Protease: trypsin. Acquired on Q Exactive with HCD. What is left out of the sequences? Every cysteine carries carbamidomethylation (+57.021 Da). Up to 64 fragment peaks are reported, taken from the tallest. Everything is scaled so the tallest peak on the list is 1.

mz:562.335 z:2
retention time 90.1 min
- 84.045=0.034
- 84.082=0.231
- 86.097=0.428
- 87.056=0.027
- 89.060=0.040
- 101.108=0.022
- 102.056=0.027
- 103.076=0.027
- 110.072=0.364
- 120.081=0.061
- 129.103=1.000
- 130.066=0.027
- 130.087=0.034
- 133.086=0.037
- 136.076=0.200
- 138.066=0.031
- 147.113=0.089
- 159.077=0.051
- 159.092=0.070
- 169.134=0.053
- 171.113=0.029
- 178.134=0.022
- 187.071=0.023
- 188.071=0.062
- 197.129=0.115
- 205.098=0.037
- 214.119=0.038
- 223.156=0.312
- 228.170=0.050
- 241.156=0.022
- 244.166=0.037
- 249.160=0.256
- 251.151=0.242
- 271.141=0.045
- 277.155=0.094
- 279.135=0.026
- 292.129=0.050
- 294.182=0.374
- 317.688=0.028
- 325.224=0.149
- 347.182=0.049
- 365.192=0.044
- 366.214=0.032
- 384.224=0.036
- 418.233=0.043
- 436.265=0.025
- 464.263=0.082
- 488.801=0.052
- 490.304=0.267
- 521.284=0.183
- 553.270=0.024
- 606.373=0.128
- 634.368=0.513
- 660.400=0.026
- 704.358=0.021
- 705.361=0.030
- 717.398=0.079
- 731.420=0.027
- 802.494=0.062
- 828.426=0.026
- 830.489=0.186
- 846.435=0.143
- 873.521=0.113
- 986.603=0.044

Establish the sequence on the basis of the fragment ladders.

The precursor's neutral mass is 1122.655 Da, given m/z 562.335 and charge 2+.

y fragments, read from the C-terminus, starting with one water and one proton (19.018):
y2 294.182: +275.164 = possibly F + K (order not shown)
y4 490.304: +196.122 = possibly P + V (order not shown)
y(n) 873.521: +383.217 = a stretch that the mass alone does not identify
y(n) 986.603: +113.082 = L/I
From the last y ion to the whole peptide (MH+): 137.06 = H

b series (read from the N-terminus; start 1.007, a proton):
b2 251.151: +250.144 = possibly H + L/I (order not shown)
b3 365.192: +114.041 = N
b4 464.263: +99.071 = V
b5 521.284: +57.021 = G
b6 634.368: +113.084 = L/I
b7 731.420: +97.052 = P
b8 830.489: +99.069 = V
Step from the final b ion to the whole peptide (MH+ - H2O): 275.16 = possibly F + K (order not shown)

What the steps support is HLNVGLPV[275.164 Da]; they leave the rest open. Mass does not tell L from I, so L stands for either.

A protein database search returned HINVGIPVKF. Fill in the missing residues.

275.164: KF, 275.163 by calculation
Peptide mass: 1122.655 Da (calculated).

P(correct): 99%
Explained peaks:
  294.182 y2
  490.304 y4
  873.521 y8
  986.603 y9
  251.151 b2
  365.192 b3
  464.263 b4
  521.284 b5
  634.368 b6
  317.688 b6^2
  731.420 b7
  366.214 b7^2
  830.489 b8
  277.155 y2-NH3
  347.182 b3-H2O
  223.156 a2
  436.265 a4
  606.373 a6
  802.494 a8
  169.134 int. PV-CO
  171.113 int. GI
  197.129 int. PV
  214.119 int. NV
  228.170 int. VK
  271.141 int. NVG
  325.224 int. PVK
  384.224 int. INVG
  84.082 K-NH3 immonium
  86.097 L/I immonium
  87.056 N immonium
  101.108 K immonium
  110.072 H immonium
  120.081 F immonium